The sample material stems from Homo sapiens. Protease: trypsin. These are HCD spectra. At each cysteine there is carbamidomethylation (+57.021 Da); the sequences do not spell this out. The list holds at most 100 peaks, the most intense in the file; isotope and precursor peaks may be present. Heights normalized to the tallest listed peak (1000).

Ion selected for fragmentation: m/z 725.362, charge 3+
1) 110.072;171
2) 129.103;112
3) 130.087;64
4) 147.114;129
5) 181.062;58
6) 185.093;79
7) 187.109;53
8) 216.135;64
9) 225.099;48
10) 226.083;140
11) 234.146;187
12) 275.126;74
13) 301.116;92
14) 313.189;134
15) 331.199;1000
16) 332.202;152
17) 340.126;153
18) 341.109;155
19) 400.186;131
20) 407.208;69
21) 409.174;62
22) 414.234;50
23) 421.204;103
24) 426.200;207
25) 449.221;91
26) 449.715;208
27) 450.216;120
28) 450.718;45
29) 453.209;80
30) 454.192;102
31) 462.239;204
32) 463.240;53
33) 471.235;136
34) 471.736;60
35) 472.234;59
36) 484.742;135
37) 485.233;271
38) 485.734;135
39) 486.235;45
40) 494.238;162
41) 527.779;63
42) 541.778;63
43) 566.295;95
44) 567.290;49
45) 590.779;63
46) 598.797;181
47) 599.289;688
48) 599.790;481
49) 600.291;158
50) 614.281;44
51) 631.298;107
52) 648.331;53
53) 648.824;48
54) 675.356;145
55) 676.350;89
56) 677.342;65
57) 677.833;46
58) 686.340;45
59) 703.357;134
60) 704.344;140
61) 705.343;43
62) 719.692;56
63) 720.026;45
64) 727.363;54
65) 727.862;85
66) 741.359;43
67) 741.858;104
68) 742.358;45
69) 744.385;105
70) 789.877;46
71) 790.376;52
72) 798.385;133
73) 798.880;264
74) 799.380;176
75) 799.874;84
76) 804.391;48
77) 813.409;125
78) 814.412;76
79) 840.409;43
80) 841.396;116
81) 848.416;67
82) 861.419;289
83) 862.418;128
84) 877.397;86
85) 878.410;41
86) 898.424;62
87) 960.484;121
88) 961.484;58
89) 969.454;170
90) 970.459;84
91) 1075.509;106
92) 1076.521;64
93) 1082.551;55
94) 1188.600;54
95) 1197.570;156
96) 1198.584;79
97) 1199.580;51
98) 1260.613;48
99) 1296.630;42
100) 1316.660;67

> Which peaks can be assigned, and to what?
147.114 [y1]; 234.146 [y2]; 331.199 [y3]; 462.239 [y4]; 675.356 [y6]; 804.391 [y7]; 861.419 [y8]; 960.484 [y9]; 1075.509 [y10]; 1188.600 [y11]; 1316.660 [y13]; 727.363 [y14(2+)]; 129.103 [y1-H2O]; 130.087 [y1-NH3]; 216.135 [y2-H2O]; 313.189 [y3-H2O]; 225.099 [b2-H2O]; 226.083 [b2-NH3]; 340.126 [b3-H2O]; 341.109 [b3-NH3]; 453.209 [b4-H2O]; 454.192 [b4-NH3]; 566.295 [b5-H2O]; 703.357 [b6-H2O]; 704.344 [b6-NH3]; 840.409 [b7-H2O]; 841.396 [b7-NH3]; 421.204 [b7-NH3(2+)]; 898.424 [b8-NH3]; 449.221 [b8-H2O(2+)]; 449.715 [b8-NH3(2+)]; 969.454 [b9-NH3]; 484.742 [b9-H2O(2+)]; 485.233 [b9-NH3(2+)]; 1082.551 [b10-NH3]; 541.778 [b10-NH3(2+)]; 1197.570 [b11-NH3]; 598.797 [b11-H2O(2+)]; 599.289 [b11-NH3(2+)]; 1296.630 [b12-NH3]; 648.331 [b12-H2O(2+)]; 648.824 [b12-NH3(2+)]; 677.342 [b13-NH3(2+)]; 741.359 [b14-H2O(2+)]; 741.858 [b14-NH3(2+)]; 798.385 [b15-H2O(2+)]; 798.880 [b15-NH3(2+)]; 848.416 [b16-NH3(2+)]; 719.692 [prec-NH3(3+)]; 185.093 [PS internal]; 275.126 [HH internal]; 301.116 [GEN internal]; 400.186 [VGEN internal]; 110.072 [immonium H]; 332.202 [y3 iso1]; 450.216 [b8-NH3(2+) iso1]; 450.718 [b8-NH3(2+) iso2]; 463.240 [y4 iso1]; 485.734 [b9-NH3(2+) iso1]; 486.235 [b9-NH3(2+) iso2]; 599.790 [b11-NH3(2+) iso1]; 600.291 [b11-NH3(2+) iso2]; 705.343 [b6-NH3 iso1]; 720.026 [prec-NH3(3+) iso1]; 727.862 [y14(2+) iso1]; 742.358 [b14-NH3(2+) iso1]; 799.380 [b15-NH3(2+) iso1]; 799.874 [b15-NH3(2+) iso2]; 862.418 [y8 iso1]; 961.484 [y9 iso1]; 970.459 [b9-NH3 iso1]; 1076.521 [y10 iso1]

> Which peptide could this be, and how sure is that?
QNDILHHGALDVGENVMPSK (0.99)

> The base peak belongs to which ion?
Ion: y3. m/z: 331.199. Corresponds to the last 3 residues (PSK), charge 1+.

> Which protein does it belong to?
Alpha-1,3-mannosyl-glycoprotein 4-beta-N-acetylglucosaminyltransferase C (MGAT4C, Q9UBM8), residues 402 to 421.

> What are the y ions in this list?
y1, y2, y3, y4, y6, y7, y8, y9, y10, y11, y13 and y14.